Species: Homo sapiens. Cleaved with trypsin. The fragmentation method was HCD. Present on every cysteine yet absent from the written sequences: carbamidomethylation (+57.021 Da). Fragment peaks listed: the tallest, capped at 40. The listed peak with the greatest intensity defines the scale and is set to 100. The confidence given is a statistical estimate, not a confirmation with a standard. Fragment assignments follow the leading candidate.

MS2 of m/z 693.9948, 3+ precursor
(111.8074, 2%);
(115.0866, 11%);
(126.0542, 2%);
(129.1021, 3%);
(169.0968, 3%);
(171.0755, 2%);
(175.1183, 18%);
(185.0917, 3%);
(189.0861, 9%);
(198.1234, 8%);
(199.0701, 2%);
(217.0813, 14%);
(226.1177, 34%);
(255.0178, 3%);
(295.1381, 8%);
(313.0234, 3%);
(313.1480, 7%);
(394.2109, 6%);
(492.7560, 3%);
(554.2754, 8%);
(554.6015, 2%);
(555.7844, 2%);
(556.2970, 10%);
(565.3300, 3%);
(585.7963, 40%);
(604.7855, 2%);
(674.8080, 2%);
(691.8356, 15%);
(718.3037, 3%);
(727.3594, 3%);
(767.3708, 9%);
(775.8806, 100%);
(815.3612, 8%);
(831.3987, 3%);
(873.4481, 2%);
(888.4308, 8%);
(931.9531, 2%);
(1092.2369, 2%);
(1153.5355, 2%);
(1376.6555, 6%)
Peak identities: 169.0968 [internal PA], 175.1183 [y1], 185.0917 [internal SP], 189.0861 [a2], 198.1234 [internal PQ-CO], 199.0701 [b2-H2O], 217.0813 [b2], 226.1177 [internal PQ], 295.1381 [internal SPQ-H2O], 313.1480 [internal SPQ], 492.7560 [y8²⁺], 556.2970 [y4], 585.7963 [y9²⁺], 691.8356 [y11²⁺], 727.3594 [y12²⁺], 767.3708 [y13-NH3²⁺], 775.8806 [y13²⁺], 831.3987 [y14-NH3²⁺], 888.4308 [y15²⁺], 931.9531 [y16²⁺]
Hits:
1. SESPQPAPDWGSQRPFHR as its M+1 isotope (90%)
Chemical formula: C91H131N29O28
Calculated mass: 2077.9718 Da
Intensity explained: 80%
Protein: HCLS1-associated protein X-1 (HAX1, O00165)
Taxon: Homo sapiens
Neutral mass: 2078.963 Da (M+1 peak)